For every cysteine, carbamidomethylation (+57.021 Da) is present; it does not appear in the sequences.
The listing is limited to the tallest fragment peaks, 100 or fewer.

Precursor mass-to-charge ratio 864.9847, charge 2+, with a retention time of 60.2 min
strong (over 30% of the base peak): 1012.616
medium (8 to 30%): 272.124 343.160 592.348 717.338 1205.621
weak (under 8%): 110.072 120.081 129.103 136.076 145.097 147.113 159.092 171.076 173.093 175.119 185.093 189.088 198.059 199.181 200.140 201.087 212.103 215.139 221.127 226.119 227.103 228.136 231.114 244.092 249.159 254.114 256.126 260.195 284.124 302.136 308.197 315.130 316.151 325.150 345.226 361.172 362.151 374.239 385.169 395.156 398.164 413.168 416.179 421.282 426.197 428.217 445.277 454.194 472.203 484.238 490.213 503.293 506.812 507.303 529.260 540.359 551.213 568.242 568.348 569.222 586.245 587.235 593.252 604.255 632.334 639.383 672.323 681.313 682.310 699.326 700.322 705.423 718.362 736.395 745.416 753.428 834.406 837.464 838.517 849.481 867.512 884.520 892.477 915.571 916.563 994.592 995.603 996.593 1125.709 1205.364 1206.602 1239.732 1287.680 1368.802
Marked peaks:
147.113: y1 +K
260.195: y2 +L
374.239: y3 +N
445.277: y4 +A
592.348: y5 +F
705.423: y6 +L
915.571: y8 +PL
1012.616: y9 +P
506.812: y9^2
1125.709: y10 +I
1239.732: y11 +N
1368.802: y12 +E
189.088: b2 +ST
361.172: b4 +TA
490.213: b5 +E
604.255: b6 +N
717.338: b7 +I
129.103: y1-18
995.603: y9-17
171.076: b2-18
272.124: b3-18
343.160: b4-18
472.203: b5-18
586.245: b6-18
587.235: b6-17
699.326: b7-18
700.322: b7-17
145.097: int(TA-28)
173.093: int(TA)
200.140: int(NI-28)
201.087: int(AE)
228.136: int(NI)
244.092: int(EN)
284.124: int(TAE-18)
302.136: int(TAE)
308.197: int(IPP)
315.130: int(AEN)
416.179: int(TAEN)
421.282: int(IPPL)
568.348: int(PPLLF)
639.383: int(PPLLFA)
120.081: Imm-F
Proposed peptide: STTAENIPPLLFANLK (confidence 0.99)
Molecular formula: C79H129N19O24
Monoisotopic mass: 1727.9458 Da
Error: +5.2 ppm
Intensity explained: 62%
Cleavages seen: 12 of 15
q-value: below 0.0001
Measured neutral mass: 1727.955 Da
Stretches of unproven order: S1-T2, T3-A4, P9-L10

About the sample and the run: Proteins were cut into peptides with trypsin. Data were collected with HCD fragmentation on Q Exactive.